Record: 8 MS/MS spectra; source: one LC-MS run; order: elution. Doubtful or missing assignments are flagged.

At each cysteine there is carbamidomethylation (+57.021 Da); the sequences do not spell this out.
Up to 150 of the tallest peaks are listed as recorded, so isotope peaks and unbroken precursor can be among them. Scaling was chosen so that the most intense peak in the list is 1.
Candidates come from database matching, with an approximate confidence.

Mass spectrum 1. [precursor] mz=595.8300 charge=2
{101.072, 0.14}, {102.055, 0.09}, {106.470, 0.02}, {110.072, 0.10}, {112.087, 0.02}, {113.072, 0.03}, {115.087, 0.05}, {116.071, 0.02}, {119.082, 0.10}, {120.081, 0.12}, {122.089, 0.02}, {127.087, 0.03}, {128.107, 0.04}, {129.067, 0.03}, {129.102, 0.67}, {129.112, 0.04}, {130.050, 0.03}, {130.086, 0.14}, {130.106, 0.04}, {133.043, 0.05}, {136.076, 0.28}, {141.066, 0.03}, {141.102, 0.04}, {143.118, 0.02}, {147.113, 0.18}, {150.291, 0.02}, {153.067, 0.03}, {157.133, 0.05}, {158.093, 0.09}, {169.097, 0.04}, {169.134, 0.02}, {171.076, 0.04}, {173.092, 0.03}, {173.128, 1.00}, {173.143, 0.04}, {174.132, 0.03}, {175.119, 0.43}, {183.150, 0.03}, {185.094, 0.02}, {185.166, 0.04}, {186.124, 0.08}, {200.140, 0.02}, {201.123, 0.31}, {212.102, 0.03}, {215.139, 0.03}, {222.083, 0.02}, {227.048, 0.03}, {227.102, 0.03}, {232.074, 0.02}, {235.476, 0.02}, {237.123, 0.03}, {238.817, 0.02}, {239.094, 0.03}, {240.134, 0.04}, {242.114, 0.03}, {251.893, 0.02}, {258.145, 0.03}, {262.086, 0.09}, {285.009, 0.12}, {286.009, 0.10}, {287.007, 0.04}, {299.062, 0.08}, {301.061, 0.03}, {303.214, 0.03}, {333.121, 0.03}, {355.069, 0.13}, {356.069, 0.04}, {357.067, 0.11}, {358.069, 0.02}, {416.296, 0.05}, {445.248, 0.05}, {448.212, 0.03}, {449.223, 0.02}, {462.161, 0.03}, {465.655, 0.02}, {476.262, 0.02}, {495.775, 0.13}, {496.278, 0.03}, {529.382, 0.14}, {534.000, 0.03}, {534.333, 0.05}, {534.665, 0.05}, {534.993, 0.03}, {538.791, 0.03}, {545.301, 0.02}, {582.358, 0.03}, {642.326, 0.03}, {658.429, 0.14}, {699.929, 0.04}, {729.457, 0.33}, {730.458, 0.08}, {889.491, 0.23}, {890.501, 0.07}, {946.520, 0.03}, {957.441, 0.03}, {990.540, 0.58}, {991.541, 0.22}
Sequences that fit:
#1 TVTCAEILKR 99%
Calculated monoisotopic mass: 1189.6489 Da
Matched intensity: 52%
Protein: Ribonuclease P protein subunit p25 (RPP25, Q9BUL9)
Ion assignments: 102.055 = Imm-E, 112.087 = Imm-R-NH3, 129.112 = Imm-R, 133.043 = Imm-C(cam), 158.093 = y1-NH3, 173.128 = a2, 174.132 = a2 M+1, 175.119 = y1, 201.123 = b2, 232.074 = CA internal, 262.086 = TC internal, 303.214 = y2, 333.121 = TCA internal, 416.296 = y3, 445.248 = y7^2+, 462.161 = TCAE internal, 495.775 = y8^2+, 496.278 = y8^2+ M+1, 529.382 = y4, 545.301 = y9^2+, 658.429 = y5, 729.457 = y6, 730.458 = y6 M+1, 889.491 = y7, 890.501 = y7 M+1, 990.540 = y8, 991.541 = y8 M+1

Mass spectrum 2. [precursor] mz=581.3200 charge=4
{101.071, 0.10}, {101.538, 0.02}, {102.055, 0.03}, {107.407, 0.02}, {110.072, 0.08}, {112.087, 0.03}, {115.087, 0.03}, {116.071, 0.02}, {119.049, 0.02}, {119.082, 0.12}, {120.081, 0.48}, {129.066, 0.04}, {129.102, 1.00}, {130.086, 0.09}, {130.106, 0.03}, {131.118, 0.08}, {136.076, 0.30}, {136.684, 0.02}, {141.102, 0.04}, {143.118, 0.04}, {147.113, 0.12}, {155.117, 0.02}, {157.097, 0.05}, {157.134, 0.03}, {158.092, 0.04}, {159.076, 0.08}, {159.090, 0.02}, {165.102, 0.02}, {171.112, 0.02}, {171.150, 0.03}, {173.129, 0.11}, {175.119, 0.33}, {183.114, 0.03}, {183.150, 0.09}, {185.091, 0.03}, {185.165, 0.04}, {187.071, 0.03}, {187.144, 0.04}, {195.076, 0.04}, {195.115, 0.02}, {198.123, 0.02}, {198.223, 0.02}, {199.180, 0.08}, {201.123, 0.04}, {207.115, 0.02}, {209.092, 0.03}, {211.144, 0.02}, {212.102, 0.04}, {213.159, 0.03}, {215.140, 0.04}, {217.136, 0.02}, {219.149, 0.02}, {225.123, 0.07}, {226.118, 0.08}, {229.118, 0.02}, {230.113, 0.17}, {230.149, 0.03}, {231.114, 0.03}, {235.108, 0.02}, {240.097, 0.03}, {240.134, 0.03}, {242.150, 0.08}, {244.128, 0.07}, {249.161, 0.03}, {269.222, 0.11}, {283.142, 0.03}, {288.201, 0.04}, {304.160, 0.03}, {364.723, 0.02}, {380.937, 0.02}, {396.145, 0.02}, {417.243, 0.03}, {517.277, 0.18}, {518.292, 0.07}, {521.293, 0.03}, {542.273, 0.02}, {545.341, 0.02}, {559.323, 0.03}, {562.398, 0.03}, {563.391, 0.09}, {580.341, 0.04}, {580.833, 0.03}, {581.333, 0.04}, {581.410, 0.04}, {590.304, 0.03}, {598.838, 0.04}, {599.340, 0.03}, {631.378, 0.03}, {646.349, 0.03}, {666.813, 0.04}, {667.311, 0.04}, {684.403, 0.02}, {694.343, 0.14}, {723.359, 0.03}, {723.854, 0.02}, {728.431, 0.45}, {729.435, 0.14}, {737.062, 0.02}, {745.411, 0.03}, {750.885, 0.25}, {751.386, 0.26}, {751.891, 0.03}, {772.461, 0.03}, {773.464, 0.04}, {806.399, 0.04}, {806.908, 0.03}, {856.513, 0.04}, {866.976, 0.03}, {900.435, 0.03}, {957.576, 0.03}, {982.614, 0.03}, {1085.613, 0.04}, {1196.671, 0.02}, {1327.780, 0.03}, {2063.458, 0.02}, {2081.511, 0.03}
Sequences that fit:
#1 GVTQFGNKYIQQTKPLTLER at M+1 70%
#2 GVTQFGN[+0.9840]KYIQQTKPLTLER 15%
#3 something else 15%
Protein: Cleavage and polyadenylation specificity factor subunit 5 (NUDT21, O43809)
Ion assignments (best match): 101.071 = Imm-Q, 102.055 = Imm-E, 112.087 = Imm-R-NH3, 120.081 = Imm-F, 129.102 = a2, 130.106 = a2 M+1, 136.076 = Imm-Y, 157.097 = b2, 158.092 = y1-NH3, 173.129 = VT-CO internal, 175.119 = y1, 183.114 = VT-H2O internal, 183.150 = PL-CO internal, 187.144 = LT-CO internal, 201.123 = VT internal, 211.144 = PL internal, 212.102 = TQ-H2O internal, 215.140 = LT internal, 230.113 = TQ internal, 230.149 = a3, 231.114 = TQ internal M+1, 240.134 = b3-H2O, 242.150 = IQ internal, 304.160 = y2, 364.723 = y6^2+, 417.243 = y3, 518.292 = y4, 590.304 = b6, 598.838 = y10-NH3^2+, 599.340 = y10-NH3^2+ M+1, 631.378 = y5, 728.431 = y6, 729.435 = y6 M+1, 745.411 = y12^2+, 856.513 = y7, 957.576 = y8, 1085.613 = y9, 1196.671 = y10-NH3

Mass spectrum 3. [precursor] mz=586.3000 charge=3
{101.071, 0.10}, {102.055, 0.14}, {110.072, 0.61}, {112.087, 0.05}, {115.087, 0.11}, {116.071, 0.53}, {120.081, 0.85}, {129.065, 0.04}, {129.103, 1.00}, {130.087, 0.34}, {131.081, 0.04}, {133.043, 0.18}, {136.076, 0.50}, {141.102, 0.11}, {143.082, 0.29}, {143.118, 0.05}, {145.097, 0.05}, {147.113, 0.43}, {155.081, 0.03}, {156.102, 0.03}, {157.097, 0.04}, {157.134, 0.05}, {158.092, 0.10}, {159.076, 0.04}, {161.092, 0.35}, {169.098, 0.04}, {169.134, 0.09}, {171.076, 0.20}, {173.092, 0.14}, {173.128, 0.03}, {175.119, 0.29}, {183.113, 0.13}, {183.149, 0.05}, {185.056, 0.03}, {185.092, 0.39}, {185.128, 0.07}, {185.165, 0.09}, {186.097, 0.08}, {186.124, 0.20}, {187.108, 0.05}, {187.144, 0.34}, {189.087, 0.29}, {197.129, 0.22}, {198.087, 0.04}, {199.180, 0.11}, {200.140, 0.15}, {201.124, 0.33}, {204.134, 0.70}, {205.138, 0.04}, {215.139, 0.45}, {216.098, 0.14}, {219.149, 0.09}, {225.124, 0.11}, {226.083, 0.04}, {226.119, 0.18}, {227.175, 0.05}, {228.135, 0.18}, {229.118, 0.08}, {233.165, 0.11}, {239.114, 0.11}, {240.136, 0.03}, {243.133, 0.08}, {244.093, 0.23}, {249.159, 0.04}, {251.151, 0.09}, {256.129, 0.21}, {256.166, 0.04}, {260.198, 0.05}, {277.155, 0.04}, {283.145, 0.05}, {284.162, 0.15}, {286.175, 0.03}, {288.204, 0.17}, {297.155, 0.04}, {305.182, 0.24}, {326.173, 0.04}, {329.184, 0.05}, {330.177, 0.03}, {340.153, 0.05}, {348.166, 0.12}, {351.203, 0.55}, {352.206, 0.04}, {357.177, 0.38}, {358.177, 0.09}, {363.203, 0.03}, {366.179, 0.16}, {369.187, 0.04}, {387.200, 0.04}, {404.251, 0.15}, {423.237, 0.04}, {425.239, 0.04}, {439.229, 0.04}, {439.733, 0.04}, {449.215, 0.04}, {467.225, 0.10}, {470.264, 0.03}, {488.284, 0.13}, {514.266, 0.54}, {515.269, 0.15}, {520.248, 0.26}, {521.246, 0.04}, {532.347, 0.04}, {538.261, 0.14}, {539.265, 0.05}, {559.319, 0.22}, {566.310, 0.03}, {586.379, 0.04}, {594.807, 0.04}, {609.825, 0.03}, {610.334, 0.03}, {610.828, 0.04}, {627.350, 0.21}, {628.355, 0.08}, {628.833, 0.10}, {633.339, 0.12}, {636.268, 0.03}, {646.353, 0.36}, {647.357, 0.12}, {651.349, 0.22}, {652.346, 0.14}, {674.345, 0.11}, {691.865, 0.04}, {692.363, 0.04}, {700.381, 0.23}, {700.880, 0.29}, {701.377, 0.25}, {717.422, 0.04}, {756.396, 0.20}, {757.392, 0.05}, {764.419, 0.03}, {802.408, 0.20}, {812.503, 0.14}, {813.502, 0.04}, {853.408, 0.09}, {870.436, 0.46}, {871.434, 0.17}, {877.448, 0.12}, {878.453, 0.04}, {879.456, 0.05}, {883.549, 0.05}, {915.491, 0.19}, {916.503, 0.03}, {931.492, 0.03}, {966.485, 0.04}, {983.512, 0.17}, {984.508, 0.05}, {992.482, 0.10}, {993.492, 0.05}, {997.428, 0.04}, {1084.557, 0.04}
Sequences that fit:
#1 DIHTALLDCANKVTGK at M+1 65%
#2 DIHTALLDCAN[+0.9840]KVTGK 25%
Protein: Mediator of RNA polymerase II transcription subunit 29 (MED29, Q9NX70)
Ion assignments (best match): 110.072 = Imm-H, 129.103 = y1-H2O, 130.087 = y1-NH3, 133.043 = Imm-C(cam), 147.113 = y1, 186.124 = y2-H2O, 187.108 = y2-NH3, 201.124 = a2, 204.134 = y2, 205.138 = y2 M+1, 229.118 = b2, 286.175 = TAL internal, 305.182 = y3, 326.173 = b6^2+, 348.166 = b3-H2O, 366.179 = b3, 404.251 = y4, 423.237 = IHTA internal, 439.229 = y8^2+, 439.733 = y8^2+ M+1, 449.215 = b4-H2O, 467.225 = b4, 520.248 = b9^2+, 532.347 = y5, 538.261 = b5, 539.265 = b5 M+1, 609.825 = y11^2+, 633.339 = b6-H2O, 651.349 = b6, 717.422 = y7, 877.448 = y8, 878.453 = precursor^2+, 879.456 = b8, 992.482 = y9, 993.492 = y9 M+1

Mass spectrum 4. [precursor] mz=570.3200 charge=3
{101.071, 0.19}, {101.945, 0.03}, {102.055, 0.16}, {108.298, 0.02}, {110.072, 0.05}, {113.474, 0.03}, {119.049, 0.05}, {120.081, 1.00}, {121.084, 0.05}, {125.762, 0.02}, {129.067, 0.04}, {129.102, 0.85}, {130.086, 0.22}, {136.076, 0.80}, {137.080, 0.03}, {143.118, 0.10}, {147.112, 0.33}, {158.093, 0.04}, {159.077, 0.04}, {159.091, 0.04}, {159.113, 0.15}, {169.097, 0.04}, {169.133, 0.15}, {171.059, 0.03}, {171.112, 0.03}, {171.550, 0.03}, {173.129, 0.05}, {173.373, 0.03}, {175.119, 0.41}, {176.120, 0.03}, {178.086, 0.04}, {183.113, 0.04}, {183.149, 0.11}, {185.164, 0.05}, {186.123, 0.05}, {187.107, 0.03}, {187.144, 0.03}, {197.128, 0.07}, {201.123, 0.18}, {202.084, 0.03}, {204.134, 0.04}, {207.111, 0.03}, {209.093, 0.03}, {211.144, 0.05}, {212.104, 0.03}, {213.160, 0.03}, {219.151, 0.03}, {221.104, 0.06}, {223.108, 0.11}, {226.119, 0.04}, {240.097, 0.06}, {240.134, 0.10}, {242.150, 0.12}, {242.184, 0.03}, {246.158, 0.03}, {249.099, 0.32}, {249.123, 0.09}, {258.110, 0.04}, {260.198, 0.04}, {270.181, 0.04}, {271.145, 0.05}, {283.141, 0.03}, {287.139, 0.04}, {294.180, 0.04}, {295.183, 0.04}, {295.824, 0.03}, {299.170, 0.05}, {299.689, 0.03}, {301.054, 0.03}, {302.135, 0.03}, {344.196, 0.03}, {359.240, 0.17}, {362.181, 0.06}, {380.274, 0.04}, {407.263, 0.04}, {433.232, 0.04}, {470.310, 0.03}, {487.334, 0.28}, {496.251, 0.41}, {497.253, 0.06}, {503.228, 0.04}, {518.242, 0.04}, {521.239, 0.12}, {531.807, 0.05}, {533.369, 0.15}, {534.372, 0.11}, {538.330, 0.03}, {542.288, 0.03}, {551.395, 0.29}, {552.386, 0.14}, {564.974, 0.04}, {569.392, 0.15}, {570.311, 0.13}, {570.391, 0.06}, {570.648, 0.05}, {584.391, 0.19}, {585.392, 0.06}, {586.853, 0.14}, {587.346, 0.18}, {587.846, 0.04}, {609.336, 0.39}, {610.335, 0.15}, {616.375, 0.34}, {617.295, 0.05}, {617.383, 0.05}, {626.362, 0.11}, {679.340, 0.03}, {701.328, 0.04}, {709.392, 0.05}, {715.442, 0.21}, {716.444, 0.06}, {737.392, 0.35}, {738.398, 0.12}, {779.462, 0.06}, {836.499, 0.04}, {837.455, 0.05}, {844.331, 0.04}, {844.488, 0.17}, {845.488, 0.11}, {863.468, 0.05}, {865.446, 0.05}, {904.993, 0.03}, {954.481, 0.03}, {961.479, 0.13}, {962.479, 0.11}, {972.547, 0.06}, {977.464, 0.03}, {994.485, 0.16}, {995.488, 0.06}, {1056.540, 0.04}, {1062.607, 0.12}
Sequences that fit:
#1 [-17.0265]-QRVELQQEVEKLAR 90%
Calculated monoisotopic mass: 1707.9268 Da
Matched intensity: 31%
Protein: Transcription factor MafK (MAFK, O60675)
Ion assignments: 101.071 = Imm-Q, 102.055 = Imm-E, 158.093 = y1-NH3, 175.119 = y1, 176.120 = y1 M+1, 246.158 = y2, 299.689 = y5-H2O^2+, 359.240 = y3, 433.232 = b7^2+, 470.310 = y4-NH3, 487.334 = y4, 496.251 = b4, 497.253 = b4 M+1, 542.288 = y9-NH3^2+, 609.336 = b5, 610.335 = b5 M+1, 616.375 = y5, 617.383 = y5 M+1, 715.442 = y6, 716.444 = y6 M+1, 737.392 = b6, 738.398 = b6 M+1, 837.455 = a7, 844.488 = y7, 845.488 = y7 M+1, 865.446 = b7, 972.547 = y8, 977.464 = b8-NH3, 994.485 = b8, 995.488 = b8 M+1

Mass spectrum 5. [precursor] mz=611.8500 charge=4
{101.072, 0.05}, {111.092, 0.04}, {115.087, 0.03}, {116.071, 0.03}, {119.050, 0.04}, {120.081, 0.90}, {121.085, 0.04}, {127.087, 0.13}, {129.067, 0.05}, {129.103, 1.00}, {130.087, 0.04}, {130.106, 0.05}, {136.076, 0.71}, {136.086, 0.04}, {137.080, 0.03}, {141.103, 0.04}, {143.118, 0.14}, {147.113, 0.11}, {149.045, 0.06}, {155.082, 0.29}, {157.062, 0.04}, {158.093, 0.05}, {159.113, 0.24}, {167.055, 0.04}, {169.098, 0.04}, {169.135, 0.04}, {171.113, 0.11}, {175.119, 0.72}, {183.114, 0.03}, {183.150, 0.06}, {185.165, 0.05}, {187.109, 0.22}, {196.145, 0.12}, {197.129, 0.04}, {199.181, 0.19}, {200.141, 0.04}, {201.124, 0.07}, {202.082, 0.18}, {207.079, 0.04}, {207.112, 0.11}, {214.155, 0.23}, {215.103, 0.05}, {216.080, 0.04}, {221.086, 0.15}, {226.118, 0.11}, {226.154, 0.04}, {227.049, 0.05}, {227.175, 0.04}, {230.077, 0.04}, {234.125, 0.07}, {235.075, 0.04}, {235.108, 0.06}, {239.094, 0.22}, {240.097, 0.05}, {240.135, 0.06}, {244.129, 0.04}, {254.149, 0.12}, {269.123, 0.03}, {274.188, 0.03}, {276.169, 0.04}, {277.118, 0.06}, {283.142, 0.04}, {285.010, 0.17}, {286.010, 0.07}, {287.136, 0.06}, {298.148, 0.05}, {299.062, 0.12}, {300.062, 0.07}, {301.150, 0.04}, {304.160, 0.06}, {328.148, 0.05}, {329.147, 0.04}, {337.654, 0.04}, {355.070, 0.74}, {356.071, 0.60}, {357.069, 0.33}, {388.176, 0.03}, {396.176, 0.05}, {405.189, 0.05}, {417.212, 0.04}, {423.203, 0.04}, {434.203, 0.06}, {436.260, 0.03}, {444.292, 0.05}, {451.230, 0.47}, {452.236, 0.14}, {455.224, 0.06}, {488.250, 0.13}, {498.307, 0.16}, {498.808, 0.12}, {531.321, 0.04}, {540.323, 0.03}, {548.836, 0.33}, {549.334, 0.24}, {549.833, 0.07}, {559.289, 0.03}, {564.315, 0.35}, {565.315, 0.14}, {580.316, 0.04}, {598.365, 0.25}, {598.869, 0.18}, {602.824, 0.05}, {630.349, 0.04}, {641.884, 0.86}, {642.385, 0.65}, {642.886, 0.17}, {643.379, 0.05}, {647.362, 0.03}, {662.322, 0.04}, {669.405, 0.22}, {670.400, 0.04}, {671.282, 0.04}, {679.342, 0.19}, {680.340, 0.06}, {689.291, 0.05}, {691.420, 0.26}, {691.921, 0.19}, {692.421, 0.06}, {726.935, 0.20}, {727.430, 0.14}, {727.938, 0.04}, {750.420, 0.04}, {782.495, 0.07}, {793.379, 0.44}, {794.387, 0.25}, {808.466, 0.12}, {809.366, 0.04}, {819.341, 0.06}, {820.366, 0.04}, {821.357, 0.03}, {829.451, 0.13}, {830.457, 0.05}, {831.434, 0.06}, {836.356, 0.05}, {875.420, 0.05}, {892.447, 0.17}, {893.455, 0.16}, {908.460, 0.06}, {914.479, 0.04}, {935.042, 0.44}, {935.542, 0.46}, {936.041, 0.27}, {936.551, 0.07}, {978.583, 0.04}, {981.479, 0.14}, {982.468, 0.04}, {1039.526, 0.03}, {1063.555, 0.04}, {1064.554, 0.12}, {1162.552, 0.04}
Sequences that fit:
#1 VSNFKPGVYAVSVTGRLPQGIVR 99%
Calculated monoisotopic mass: 2443.3700 Da
Matched intensity: 52%
Protein: Transcription elongation factor SPT4 (SUPT4H1, P63272)
Ion assignments: 101.072 = Imm-Q, 120.081 = Imm-F, 121.085 = Imm-F M+1, 127.087 = PG-CO internal, 136.076 = Imm-Y, 137.080 = Imm-Y M+1, 143.118 = AV-CO internal, 155.082 = PG internal, 158.093 = y1-NH3, 159.113 = a2, 169.098 = b2-H2O, 171.113 = AV internal, 175.119 = y1, 183.114 = VT-H2O internal, 187.109 = b2, 201.124 = VT internal, 202.082 = SN internal, 207.112 = YA-CO internal, 226.118 = PQ internal, 226.154 = KP internal, 235.108 = YA internal, 254.149 = PGV internal, 274.188 = y2, 276.169 = FK internal, 283.142 = b3-H2O, 301.150 = b3, 417.212 = PGVY internal, 444.292 = y4, 488.250 = b9-NH3^2+, 498.307 = y9^2+, 498.808 = y9^2+ M+1, 540.323 = y10-NH3^2+, 548.836 = y10^2+, 549.334 = y10^2+ M+1, 549.833 = y10^2+ M+2, 559.289 = b5-NH3, 598.365 = y11^2+, 598.869 = y11^2+ M+1, 641.884 = y12^2+, 642.385 = y12^2+ M+1, 642.886 = y12^2+ M+2, 669.405 = y6, 691.420 = y13^2+, 691.921 = y13^2+ M+1, 692.421 = y13^2+ M+2, 726.935 = y14^2+, 727.430 = y14^2+ M+1, 727.938 = y14^2+ M+2, 782.495 = y7, 808.466 = y15^2+, 829.451 = b8, 830.457 = b8 M+1, 935.042 = y18^2+, 935.542 = y18^2+ M+1, 936.041 = y18^2+ M+2, 936.551 = y18^2+ M+3, 978.583 = y9-NH3, 1063.555 = b10

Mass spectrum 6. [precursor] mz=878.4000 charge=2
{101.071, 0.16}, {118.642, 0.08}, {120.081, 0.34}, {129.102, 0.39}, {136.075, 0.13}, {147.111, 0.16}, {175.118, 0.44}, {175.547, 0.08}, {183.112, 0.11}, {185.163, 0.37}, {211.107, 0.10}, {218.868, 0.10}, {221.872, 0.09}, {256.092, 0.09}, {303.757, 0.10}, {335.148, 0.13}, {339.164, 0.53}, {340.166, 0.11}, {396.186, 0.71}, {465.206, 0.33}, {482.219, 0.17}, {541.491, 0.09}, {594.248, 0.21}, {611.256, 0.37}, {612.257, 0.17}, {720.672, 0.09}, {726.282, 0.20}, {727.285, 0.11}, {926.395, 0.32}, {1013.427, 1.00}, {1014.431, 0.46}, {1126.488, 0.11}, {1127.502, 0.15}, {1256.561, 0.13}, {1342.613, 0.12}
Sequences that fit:
#1 Q[+0.9840]VQGSEISSIDEFCR 50%
#2 QVQGSEISSIDEFCR at M+1 40%
Protein: Vacuolar protein sorting-associated protein 28 homolog (VPS28, Q9UK41)
Ion assignments (best match): 101.071 = Imm-Q, 120.081 = Imm-F, 175.118 = y1, 211.107 = b2-H2O, 335.148 = y2, 339.164 = b3-H2O, 340.166 = b3-H2O M+1, 396.186 = b4-H2O, 482.219 = y3, 611.256 = y4, 612.257 = y4 M+1, 726.282 = y5, 727.285 = y5 M+1, 926.395 = y7, 1013.427 = y8, 1014.431 = y8 M+1, 1127.502 = b11-H2O, 1256.561 = b12-H2O

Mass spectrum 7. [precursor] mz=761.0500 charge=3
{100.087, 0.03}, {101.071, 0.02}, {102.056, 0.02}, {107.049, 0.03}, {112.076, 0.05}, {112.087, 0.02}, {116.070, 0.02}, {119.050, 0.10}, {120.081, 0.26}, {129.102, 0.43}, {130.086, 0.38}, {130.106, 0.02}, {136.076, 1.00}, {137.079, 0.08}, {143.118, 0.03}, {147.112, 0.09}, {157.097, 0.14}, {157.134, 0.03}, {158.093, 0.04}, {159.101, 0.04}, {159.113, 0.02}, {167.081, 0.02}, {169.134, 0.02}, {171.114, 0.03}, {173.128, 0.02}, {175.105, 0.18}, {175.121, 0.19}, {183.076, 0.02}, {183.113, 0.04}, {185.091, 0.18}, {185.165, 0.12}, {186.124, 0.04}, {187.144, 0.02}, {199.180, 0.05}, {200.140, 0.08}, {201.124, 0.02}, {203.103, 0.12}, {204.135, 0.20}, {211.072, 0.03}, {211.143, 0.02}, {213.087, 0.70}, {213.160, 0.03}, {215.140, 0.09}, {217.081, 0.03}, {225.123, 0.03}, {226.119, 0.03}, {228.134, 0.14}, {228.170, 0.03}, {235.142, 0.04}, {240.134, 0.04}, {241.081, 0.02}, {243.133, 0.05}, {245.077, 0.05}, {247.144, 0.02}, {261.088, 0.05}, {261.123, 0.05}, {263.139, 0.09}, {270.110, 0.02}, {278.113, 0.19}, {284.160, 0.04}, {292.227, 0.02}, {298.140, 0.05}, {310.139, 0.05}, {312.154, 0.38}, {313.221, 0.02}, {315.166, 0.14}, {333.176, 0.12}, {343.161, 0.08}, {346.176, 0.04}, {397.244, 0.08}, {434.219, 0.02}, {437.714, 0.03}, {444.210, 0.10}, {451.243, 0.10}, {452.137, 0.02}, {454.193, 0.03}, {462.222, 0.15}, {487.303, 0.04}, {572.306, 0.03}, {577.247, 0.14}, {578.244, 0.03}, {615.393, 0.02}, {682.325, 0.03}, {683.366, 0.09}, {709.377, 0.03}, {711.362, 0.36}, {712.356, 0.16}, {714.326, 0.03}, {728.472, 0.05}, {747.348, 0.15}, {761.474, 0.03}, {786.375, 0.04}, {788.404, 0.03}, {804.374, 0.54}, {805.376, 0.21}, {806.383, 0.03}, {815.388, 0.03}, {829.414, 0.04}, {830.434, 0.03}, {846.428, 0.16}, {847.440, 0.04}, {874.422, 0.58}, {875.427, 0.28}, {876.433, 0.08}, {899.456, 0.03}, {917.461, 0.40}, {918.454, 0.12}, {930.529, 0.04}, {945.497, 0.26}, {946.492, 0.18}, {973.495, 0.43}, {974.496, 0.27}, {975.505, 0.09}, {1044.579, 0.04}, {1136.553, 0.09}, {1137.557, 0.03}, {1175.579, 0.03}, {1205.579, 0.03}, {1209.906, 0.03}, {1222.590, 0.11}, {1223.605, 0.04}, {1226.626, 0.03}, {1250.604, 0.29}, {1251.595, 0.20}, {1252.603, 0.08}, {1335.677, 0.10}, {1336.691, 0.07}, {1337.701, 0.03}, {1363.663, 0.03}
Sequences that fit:
#1 RFFPYYVYNIIGGLDEEGK at M+1 90%
Calculated monoisotopic mass: 2279.1263 Da
Matched intensity: 64%
Protein: Proteasome subunit beta type-1 (PSMB1, P20618)
Ion assignments: 102.056 = Imm-E, 112.087 = Imm-R-NH3, 120.081 = Imm-F, 129.102 = y1-H2O, 130.086 = y1-NH3, 130.106 = y1-H2O M+1, 136.076 = Imm-Y, 137.079 = Imm-Y M+1, 143.118 = IG-CO internal, 147.112 = y1, 171.114 = IG internal, 186.124 = y2-H2O, 200.140 = NI-CO internal, 204.135 = y2, 217.081 = DE-CO internal, 228.134 = NI internal, 235.142 = YV-CO internal, 245.077 = DE internal, 261.123 = PY internal, 263.139 = YV internal, 278.113 = YN internal, 315.166 = y3-H2O, 333.176 = y3, 343.161 = GGLD internal, 434.219 = b3-NH3, 437.714 = b6^2+, 444.210 = y4-H2O, 451.243 = b3, 462.222 = y4, 577.247 = y5, 683.366 = a5, 711.362 = b5, 747.348 = y7, 786.375 = y8-H2O, 804.374 = y8, 805.376 = y8 M+1, 806.383 = y8 M+2, 846.428 = a6, 874.422 = b6, 875.427 = b6 M+1, 876.433 = b6 M+2, 899.456 = y9-H2O, 917.461 = y9, 945.497 = a7, 946.492 = a7 M+1, 973.495 = b7, 974.496 = b7 M+1, 975.505 = b7 M+2, 1136.553 = b8, 1137.557 = b8 M+1, 1250.604 = b9, 1363.663 = b10

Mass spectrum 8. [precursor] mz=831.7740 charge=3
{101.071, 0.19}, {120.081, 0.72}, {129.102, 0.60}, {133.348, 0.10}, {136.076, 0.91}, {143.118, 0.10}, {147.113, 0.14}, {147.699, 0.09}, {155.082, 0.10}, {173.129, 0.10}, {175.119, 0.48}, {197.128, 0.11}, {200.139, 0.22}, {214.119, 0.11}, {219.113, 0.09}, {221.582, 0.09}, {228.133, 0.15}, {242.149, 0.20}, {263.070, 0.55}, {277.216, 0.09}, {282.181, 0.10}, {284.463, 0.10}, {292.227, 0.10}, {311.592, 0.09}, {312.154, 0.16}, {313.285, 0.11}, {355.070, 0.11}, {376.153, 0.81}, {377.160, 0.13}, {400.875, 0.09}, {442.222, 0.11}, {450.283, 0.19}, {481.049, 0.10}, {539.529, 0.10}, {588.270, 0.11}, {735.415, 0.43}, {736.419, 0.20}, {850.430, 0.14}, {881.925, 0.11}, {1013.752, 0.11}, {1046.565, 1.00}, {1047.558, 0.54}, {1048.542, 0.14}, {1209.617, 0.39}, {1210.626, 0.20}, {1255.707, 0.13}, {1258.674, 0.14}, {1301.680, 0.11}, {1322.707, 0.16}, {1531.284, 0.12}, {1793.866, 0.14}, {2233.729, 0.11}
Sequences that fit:
#1 M[+15.9949]DLILDVNIQIYPVDLGDKFR 90%
Calculated monoisotopic mass: 2492.2985 Da
Matched intensity: 62%
Protein: DNA-directed RNA polymerases I, II, and III subunit RPABC3 (POLR2H, P52434)
Ion assignments: 101.071 = Imm-Q, 120.081 = Imm-F, 136.076 = Imm-Y, 175.119 = y1, 197.128 = PV internal, 200.139 = NI-CO internal, 214.119 = VN internal, 228.133 = NI internal, 242.149 = IQ internal, 263.070 = b2, 312.154 = b3-CH4SO, 376.153 = b3, 377.160 = b3 M+1, 450.283 = y3, 735.415 = y6, 736.419 = y6 M+1, 1046.565 = y9, 1209.617 = y10, 1210.626 = y10 M+1, 1322.707 = y11

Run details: This sample is of Homo sapiens origin. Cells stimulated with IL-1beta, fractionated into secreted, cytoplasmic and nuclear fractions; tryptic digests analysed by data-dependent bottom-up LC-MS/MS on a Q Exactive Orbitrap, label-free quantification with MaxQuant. Sample conditions: strain: HUVEC (primary human umbilical vein endothelial cells); material: endothelial cells; treatment: interleukin 1-beta; extract: nuclear protein fraction; method: label-free DDA, Q Exactive. Protease: trypsin. Fragment ions were generated by HCD.